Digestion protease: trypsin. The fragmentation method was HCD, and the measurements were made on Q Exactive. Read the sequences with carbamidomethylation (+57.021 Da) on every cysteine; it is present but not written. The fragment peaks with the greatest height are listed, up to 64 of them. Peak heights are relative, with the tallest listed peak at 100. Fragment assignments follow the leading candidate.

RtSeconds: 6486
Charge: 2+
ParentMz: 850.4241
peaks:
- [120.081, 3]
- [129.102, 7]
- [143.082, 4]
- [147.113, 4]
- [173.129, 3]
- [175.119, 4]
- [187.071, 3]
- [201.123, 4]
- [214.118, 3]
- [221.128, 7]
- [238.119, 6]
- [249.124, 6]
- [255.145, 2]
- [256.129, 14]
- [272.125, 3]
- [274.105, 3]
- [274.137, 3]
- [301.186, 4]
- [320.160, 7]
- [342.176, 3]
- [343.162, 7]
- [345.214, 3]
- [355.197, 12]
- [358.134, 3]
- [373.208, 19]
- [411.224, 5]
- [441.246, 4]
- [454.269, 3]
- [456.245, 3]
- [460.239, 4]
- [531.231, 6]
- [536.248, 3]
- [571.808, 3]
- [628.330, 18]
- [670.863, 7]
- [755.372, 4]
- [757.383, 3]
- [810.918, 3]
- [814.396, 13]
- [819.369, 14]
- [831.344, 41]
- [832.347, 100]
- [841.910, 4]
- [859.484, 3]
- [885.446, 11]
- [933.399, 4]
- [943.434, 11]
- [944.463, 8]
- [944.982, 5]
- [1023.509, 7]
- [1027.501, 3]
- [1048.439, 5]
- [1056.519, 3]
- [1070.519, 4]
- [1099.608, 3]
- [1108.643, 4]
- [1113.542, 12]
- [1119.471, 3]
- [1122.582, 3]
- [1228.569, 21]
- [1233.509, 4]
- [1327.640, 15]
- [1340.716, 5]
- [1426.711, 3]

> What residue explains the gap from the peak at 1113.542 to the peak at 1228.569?
The interval measures 115.027 and matches aspartate (D), residue mass 115.027.

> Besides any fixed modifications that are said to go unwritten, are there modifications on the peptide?
Yes, modified as follows: deamidation on Q11.

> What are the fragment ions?
y1	147.113
y4	460.239
y6	628.330
y7	757.383
y8	814.396
y9	943.434
y10	1056.519
y11	1113.542
y12	1228.569
y14	1426.711
b3	274.137
b4	373.208
b14	1327.640
y1-H2O	129.102
y15-H2O²⁺	755.372
b3-H2O	256.129
b4-H2O	355.197
b5-H2O	454.269
a4	345.214
precursor-NH3²⁺	841.910
internal-VDG	272.125

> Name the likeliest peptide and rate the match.
ATTVVDGLEGQ[Deamidated]PASPEK
Match probability: 98%

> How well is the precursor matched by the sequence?
The calculated m/z is 850.4229, so the error is +1.4 ppm.

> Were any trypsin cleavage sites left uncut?
None.

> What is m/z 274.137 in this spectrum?
What appears at m/z 274.137 is b3, namely the first 3 residues (ATT), charge 1+.